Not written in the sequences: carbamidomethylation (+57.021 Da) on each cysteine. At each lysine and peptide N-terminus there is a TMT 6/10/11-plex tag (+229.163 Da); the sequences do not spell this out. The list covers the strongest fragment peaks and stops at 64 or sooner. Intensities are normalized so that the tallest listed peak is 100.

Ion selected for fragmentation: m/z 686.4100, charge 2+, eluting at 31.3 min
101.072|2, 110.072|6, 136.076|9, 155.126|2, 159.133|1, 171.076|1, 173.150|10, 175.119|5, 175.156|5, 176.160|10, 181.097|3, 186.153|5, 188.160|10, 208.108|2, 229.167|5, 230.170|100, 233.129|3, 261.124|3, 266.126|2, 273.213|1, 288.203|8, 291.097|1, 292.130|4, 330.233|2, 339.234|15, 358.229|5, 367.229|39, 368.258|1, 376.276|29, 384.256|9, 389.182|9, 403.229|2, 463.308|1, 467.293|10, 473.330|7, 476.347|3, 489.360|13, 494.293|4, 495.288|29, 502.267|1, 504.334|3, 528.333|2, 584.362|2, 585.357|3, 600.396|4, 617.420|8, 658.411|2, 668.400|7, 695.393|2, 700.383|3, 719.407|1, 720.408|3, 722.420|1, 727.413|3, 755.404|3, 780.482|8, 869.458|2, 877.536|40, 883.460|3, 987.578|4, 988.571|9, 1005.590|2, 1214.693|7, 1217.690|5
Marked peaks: imm. Q 101.072, imm. H 110.072, imm. Y 136.076, tag ion 230.170, PY-CO internal 233.129, PY internal 261.124, YQ internal 292.130, a1 339.234, b1 367.229, y1 376.276, QPY internal 389.182, a2 467.293, y2 489.360, b2 495.288, PYQL internal 502.267, y3-NH3 600.396, y3 617.420, a4 727.413, b4 755.404, y4 780.482, y5 877.536, b5 883.460, y6-NH3 988.571, y6 1005.590
Suggested sequence: HQPYQLK [fairly confident]
Mods: only the fixed ones | Elemental formula: C58[13C]8H104N14[15N]2O15 | Calculated monoisotopic mass: 1370.8076 Da | Species: Mus musculus | Neutral mass: 1370.805 Da | Residues the ladder does not order: none

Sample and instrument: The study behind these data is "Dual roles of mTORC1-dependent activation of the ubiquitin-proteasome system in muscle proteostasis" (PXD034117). Sample from Mus musculus. The enzyme used for digestion was trypsin. Instrument: Q Exactive HF.